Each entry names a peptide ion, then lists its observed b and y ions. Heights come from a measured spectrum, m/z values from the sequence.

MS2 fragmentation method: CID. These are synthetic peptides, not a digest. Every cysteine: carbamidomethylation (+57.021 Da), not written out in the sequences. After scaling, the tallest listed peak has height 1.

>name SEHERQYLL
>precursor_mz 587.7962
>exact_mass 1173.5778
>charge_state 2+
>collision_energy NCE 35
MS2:
[245.186, 0.05] = y(2)
[354.141, 0.02] = b(3)
[384.175, 0.04] = b(6)++
[465.707, 0.46] = b(7)++
[479.759, 0.42] = y(7)++
[483.183, 0.03] = b(4)
[522.249, 1.00] = b(8)++
[544.280, 0.03] = y(8)++
[639.284, 0.02] = b(5)
[692.409, 0.05] = y(5)
[767.343, 0.05] = b(6)
[821.452, 0.06] = y(6)
[930.406, 0.13] = b(7)
[958.510, 0.02] = y(7)
[1043.490, 0.01] = b(8)
END

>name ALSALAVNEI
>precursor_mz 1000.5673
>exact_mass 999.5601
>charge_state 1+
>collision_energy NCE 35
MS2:
[343.198, 0.06] = b(4)
[375.187, 0.02] = y(3)
[456.282, 0.08] = b(5)
[474.256, 0.03] = y(4)
[527.319, 0.43] = b(6)
[545.293, 0.11] = y(5)
[626.387, 0.83] = b(7)
[658.377, 0.11] = y(6)
[729.414, 0.10] = y(7)
[740.430, 0.24] = b(8)
[816.446, 0.13] = y(8)
[869.473, 1.00] = b(9)
END

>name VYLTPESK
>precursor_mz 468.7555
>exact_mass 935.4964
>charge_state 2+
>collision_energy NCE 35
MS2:
[234.145, 0.03] = y(2)
[263.139, 0.42] = b(2)
[376.223, 0.11] = b(3)
[419.221, 0.04] = y(7)++
[460.240, 0.28] = y(4)
[477.271, 0.03] = b(4)
[561.288, 0.26] = y(5)
[674.372, 1.00] = y(6)
[703.366, 0.02] = b(6)
[837.435, 0.05] = y(7)
END

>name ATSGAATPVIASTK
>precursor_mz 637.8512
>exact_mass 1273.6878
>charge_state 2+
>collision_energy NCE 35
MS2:
[388.183, 0.40] = b(5)
[459.220, 0.20] = b(6)
[551.809, 0.40] = y(12)++
[560.267, 0.20] = b(7)
[602.333, 0.20] = y(13)++
[715.435, 0.80] = y(7)
[816.483, 0.80] = y(8)
[869.473, 0.40] = b(10)
[887.520, 1.00] = y(9)
END

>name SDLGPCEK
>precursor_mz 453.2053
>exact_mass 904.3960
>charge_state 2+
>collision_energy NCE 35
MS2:
[147.113, 0.02] = y(1)
[203.066, 0.18] = b(2)
[267.123, 0.01] = y(4)++
[276.155, 0.02] = y(2)
[316.150, 0.22] = b(3)
[352.176, 0.54] = y(6)++
[373.172, 0.17] = b(4)
[409.689, 0.02] = y(7)++
[436.186, 0.04] = y(3)
[533.239, 0.45] = y(4)
[590.260, 1.00] = y(5)
[630.255, 0.02] = b(6)
[703.344, 0.49] = y(6)
[759.298, 0.04] = b(7)
END

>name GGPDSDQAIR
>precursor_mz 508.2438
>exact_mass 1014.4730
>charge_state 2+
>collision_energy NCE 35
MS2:
[175.119, 0.06] = y(1)
[288.203, 0.06] = y(2)
[327.130, 0.05] = b(4)
[359.240, 0.06] = y(3)
[414.162, 0.04] = b(5)
[451.222, 1.00] = y(8)++
[479.733, 0.04] = y(9)++
[487.299, 0.10] = y(4)
[529.189, 0.03] = b(6)
[602.326, 0.11] = y(5)
[657.247, 0.02] = b(7)
[689.358, 0.13] = y(6)
[728.285, 0.03] = b(8)
[804.385, 0.05] = y(7)
[841.369, 0.09] = b(9)
[901.437, 0.01] = y(8)
END